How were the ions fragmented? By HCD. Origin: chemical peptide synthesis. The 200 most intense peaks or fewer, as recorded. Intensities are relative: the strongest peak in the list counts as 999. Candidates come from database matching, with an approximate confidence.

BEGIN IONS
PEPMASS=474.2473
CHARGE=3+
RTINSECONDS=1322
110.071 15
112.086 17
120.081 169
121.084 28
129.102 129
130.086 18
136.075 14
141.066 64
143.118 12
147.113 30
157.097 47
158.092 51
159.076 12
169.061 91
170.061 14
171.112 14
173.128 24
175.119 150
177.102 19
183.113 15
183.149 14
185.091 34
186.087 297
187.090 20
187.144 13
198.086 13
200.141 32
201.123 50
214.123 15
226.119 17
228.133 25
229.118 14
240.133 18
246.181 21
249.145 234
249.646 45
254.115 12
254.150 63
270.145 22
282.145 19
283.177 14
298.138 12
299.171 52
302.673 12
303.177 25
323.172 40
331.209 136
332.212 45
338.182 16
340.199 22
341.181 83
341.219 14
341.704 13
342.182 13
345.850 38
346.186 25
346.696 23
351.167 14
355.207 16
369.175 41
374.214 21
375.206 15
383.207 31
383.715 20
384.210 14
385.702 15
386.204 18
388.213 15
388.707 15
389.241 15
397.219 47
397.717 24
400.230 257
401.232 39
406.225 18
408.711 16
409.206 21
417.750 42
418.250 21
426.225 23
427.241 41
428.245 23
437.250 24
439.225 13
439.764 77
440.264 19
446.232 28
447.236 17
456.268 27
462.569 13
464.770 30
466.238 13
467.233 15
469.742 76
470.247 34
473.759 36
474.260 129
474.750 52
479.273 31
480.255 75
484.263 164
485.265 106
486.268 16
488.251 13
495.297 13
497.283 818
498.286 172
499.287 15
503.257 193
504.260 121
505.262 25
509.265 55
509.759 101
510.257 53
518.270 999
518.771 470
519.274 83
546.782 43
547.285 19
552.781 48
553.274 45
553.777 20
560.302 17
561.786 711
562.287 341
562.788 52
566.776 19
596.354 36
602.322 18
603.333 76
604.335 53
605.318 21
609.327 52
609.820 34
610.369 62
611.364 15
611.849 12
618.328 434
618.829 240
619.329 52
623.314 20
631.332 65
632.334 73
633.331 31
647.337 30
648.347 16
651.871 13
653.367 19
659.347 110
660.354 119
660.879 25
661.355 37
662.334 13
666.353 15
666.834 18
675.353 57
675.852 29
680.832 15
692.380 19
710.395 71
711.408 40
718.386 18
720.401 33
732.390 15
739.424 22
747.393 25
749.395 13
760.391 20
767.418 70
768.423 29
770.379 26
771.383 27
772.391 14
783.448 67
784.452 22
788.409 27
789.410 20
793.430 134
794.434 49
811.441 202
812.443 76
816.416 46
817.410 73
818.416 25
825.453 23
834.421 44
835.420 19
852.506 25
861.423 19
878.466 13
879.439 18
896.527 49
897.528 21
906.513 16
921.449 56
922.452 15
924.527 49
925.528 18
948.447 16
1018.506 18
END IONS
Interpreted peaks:
| m/z | ion |
|---|---|
| 518.270 | y(9)^2+ |
| 561.786 | y(10)^2+ |
| 518.771 | y(9)^2+ isotope |
| 618.328 | y(11)^2+ |
| 562.287 | y(10)^2+ isotope |
| 186.087 | b(2) |
| 618.829 | y(11)^2+ isotope |
| 120.081 | imm. F |
| 175.119 | y(1) |
| 660.354 | y(5)-NH3 |
| 509.759 | y(9)-NH3^2+ |
| 169.061 | b(2)-NH3 |
| 519.274 | y(9)^2+ 2nd isotope |
| 469.742 | y(8)^2+ |
| 675.353 | y(12)^2+ |
| 921.449 | y(8)-NH3 |
| 509.265 | y(9)-H2O^2+ |
| 510.257 | y(9)-NH3^2+ isotope |
| 562.788 | y(10)^2+ 2nd isotope |
| 619.329 | y(11)^2+ 2nd isotope |
| 299.171 | b(3) |
| 609.327 | y(11)-H2O^2+ |
| 158.092 | a(2) |
| 201.123 | int. LS |
| 552.781 | y(10)-H2O^2+ |
| 157.097 | int. SP-CO |
| 553.274 | y(10)-NH3^2+ |
| 834.421 | y(7)-NH3 |
| 369.175 | b(4)-NH3 |
| 661.355 | y(5)-NH3 isotope |
| 185.091 | int. SP |
| 470.247 | y(8)^2+ isotope |
| 609.820 | y(11)-NH3^2+ |
| 200.141 | int. NL-CO |
| 675.852 | y(12)^2+ isotope |
| 121.084 | imm. F isotope |
| 303.177 | y(2) |
| 228.133 | int. NL |
| 747.393 | y(6)-NH3 |
| 173.128 | int. LS-CO |
| 426.225 | y(7)^2+ |
| 374.214 | y(3) |
| 187.090 | b(2) isotope |
| 553.777 | y(10)-NH3^2+ isotope |
| 282.145 | b(3)-NH3 |
| 835.420 | y(7)-NH3 isotope |
| 386.204 | b(4) |
| 666.834 | y(12)-NH3^2+ |
| 1018.506 | y(9)-NH3 |
| 112.086 | imm. R-NH3 |
| 922.452 | y(8)-NH3 isotope |
| 183.113 | int. LS-H2O |
Peptide: ANLSPSSSFRAQR
Match confidence: 99%
Modified residues: none
Calculated monoisotopic mass: 1419.7219 Da
Intensity explained: 46%
Bond coverage: 9 of 12
Precursor neutral mass: 1419.720 Da
Order not fixed by the main ion series: S7-R10